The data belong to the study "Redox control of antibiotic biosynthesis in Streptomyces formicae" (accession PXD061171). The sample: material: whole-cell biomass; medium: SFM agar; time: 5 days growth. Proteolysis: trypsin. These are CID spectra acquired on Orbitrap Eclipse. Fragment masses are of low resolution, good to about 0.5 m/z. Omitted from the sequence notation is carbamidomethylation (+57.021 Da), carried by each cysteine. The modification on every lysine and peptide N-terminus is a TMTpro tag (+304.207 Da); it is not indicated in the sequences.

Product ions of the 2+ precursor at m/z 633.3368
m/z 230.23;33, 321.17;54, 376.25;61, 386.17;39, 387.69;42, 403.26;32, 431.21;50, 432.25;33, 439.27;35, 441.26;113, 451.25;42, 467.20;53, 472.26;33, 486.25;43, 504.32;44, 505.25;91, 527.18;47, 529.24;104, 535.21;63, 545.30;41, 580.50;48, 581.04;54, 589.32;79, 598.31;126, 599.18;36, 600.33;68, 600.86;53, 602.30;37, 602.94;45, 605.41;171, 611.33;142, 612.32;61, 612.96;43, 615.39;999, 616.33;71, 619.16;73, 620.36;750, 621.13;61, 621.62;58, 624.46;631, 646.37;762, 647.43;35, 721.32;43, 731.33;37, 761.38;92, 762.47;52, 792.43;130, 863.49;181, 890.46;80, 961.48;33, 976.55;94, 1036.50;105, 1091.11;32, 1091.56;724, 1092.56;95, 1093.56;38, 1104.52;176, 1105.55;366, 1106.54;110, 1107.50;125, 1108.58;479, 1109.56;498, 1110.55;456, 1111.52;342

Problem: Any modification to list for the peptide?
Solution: No, nothing to report.

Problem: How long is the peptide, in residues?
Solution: The peptide has 9 residues.

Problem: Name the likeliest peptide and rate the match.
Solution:
#1 AEDTAALDR - 99%

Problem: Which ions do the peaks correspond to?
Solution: 376.25 (b1), 386.17 (y3-NH3), 403.26 (y3), 505.25 (b2), 545.30 (y5), 602.30 (b3-H2O), 620.36 (b3), 624.46 (parent-H2O++), 646.37 (y6), 647.43 (y6 13C), 721.32 (b4), 761.38 (y7), 762.47 (y7 13C), 792.43 (b5), 863.49 (b6), 890.46 (y8), 976.55 (b7), 1091.56 (b8), 1092.56 (b8 13C)